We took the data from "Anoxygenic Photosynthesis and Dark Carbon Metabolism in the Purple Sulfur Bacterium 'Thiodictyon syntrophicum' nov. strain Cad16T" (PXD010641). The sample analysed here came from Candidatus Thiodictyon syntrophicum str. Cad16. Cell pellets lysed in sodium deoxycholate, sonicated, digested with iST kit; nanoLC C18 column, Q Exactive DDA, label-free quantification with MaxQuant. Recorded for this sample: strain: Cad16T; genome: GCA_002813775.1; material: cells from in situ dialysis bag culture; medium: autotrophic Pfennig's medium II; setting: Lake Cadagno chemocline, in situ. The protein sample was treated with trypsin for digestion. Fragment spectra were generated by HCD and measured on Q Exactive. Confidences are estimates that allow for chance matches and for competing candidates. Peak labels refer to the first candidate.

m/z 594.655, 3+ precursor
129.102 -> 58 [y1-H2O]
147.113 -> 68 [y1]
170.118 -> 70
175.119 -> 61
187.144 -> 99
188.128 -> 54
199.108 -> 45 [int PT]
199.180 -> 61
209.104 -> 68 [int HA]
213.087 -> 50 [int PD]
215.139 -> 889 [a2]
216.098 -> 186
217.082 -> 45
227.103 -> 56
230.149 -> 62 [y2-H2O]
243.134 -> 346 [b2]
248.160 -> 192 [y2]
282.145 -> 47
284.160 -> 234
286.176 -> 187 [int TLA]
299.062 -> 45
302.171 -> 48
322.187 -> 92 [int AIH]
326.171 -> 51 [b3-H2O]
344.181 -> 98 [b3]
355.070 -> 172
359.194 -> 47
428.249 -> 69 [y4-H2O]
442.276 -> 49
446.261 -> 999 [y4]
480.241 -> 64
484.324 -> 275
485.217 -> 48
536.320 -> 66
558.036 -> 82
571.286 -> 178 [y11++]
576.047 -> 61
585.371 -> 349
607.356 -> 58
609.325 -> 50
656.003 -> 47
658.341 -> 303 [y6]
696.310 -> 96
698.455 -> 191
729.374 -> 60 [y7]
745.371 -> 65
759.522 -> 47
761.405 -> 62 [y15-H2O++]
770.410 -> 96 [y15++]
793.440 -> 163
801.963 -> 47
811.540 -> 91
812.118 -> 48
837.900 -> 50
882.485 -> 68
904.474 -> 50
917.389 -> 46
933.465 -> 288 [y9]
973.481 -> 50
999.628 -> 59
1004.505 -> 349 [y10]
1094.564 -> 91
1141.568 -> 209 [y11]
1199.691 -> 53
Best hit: IETLAIHAGFAPDPTTK
How sure: 99%
Chemical formula: C81H128N20O25
Theoretical neutral mass: 1780.9359 Da
Protein match: O-acetylhomoserine aminocarboxypropyltransferase (THSYN_21700, A0A2K8UCH9)
Protein's organism: Candidatus Thiodictyon
Order not shown by the fragments: I1-E2, L4-I6, G9-F10, P12-D13, P14-T15